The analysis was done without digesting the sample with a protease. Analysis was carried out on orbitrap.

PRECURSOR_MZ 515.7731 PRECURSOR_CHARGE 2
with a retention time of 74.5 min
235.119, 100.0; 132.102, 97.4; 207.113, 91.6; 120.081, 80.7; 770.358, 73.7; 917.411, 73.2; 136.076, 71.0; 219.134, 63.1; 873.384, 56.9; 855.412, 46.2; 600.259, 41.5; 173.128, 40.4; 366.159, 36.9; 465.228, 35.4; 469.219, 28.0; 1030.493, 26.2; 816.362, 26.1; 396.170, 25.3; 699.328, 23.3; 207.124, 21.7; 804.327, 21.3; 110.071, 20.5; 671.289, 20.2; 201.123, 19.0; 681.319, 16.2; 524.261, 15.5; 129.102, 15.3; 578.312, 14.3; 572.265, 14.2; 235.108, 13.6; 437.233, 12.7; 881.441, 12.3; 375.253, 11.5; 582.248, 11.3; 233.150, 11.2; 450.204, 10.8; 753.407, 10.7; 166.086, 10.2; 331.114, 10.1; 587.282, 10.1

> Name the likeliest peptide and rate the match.
SFPHMVLSL - 99%

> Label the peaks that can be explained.
132.102 y1
207.113 a2
120.081 F immonium
219.134 y2
600.259 b5
366.159 int. PHM
465.228 int. PHMV
469.219 b4
699.328 b6
110.071 H immonium
201.123 y2-H2O
681.319 b6-H2O
578.312 int. PHMVL
572.265 a5
235.108 b2
881.441 b8-H2O
582.248 b5-H2O